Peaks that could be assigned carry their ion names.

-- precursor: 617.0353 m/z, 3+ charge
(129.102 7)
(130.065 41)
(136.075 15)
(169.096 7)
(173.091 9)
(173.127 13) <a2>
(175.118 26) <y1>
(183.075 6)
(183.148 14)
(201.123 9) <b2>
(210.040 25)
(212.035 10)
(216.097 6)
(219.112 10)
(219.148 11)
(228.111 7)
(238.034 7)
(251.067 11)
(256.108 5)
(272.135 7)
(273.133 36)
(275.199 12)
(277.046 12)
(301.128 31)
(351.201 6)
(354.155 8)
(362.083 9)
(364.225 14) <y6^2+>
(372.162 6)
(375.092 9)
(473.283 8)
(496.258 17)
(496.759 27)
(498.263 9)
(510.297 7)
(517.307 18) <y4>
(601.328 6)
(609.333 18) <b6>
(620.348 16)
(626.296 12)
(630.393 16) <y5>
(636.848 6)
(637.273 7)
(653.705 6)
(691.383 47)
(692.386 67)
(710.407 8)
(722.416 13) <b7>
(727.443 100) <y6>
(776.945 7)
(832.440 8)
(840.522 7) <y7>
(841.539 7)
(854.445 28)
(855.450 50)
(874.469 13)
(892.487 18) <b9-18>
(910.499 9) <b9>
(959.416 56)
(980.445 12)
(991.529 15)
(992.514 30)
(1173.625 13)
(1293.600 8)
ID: LSLSHAISTVLPLTQLR
Chance of being right: 0.99
Mods: none | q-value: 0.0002 | Protein match: Cytoplasmic dynein 1 heavy chain 1 (DYNC1H1, A0A8C0S0J3) | Protein's organism: Canis lupus | Neutral mass: 1848.084 Da

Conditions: The sample was prepared from Canis lupus familiaris. Conditions of this sample: strain: MDCK; material: cells; genotype: FLAG-tagged ASK1 stable expression with tetracycline-inducible Scrib shRNA; extract: biotin switch, anti-FLAG immunoprecipitation of ASK1, trypsin digest. The digesting enzyme was trypsin. The instrument used was Q Exactive.